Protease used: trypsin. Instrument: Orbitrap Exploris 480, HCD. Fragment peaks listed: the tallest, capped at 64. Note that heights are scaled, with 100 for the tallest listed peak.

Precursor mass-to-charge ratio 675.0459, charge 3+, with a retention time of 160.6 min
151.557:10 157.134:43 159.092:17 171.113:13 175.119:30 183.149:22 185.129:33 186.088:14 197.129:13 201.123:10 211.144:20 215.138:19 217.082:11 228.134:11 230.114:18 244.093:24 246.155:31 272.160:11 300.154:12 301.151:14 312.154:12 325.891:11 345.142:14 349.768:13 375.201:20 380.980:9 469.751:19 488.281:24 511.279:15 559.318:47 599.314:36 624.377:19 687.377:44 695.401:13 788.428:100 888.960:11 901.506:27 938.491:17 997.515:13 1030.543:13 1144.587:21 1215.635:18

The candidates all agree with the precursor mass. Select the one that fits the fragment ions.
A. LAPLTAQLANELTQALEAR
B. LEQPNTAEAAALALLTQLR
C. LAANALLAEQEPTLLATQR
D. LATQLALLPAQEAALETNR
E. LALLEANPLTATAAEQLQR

Answer A: LAPLTAQLANELTQALEAR. Matched b and y ions by option: 13 for A, 1 for B, 2 for C, 2 for D and 2 for E.

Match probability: 0.99
What each peak is: 788.43 y7, 559.32 y5, 687.38 y6, 157.13 a2, 599.31 y11-H2O 2+, 185.13 b2, 246.16 y2, 175.12 y1, 901.51 y8, 488.28 y4, 244.09 internal NE, 183.15 internal PL-CO, 1144.59 y10, 375.20 y3, 211.14 internal PL, 215.14 internal LT, 230.11 internal TQ, 1215.64 y11, 186.09 internal AN, 301.15 internal TAQ, 1030.54 y9, 695.40 b7, 197.13 internal LT-H2O